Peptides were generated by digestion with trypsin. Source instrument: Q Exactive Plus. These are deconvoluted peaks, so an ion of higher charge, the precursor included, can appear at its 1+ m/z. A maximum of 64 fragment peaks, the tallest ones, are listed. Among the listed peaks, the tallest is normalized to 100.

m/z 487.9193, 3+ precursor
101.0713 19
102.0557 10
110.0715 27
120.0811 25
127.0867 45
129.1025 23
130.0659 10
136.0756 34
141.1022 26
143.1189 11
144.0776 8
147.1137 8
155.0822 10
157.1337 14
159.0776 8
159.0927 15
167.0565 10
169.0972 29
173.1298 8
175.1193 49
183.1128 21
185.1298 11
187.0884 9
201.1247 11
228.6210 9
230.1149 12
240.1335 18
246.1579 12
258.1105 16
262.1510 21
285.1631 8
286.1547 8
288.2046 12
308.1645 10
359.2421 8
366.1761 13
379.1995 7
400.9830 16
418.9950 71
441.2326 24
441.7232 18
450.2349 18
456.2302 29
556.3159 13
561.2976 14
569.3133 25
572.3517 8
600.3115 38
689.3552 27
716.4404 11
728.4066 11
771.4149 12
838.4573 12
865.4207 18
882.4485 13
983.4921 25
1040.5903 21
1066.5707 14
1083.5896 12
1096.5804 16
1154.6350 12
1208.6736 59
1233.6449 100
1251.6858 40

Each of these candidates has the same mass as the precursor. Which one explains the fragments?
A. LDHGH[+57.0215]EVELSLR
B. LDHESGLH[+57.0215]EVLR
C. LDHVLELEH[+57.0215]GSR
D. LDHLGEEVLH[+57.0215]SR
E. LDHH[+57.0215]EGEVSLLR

Pick D, LDHLGEEVLH[+57.0215]SR. b and y ion matches: 6 for A, 5 for B, 5 for C, 11 for D and 6 for E.

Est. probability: 90%
Peak annotations:
102.06: E immonium
110.07: H immonium
175.12: y1+
201.12: a2+
228.62: y3++
240.13: b4++
262.15: y2+
285.16: y4++
366.18: b3+
456.23: y3+
569.31: y4+
983.49: y8+
1096.58: y9+
1233.64: y10+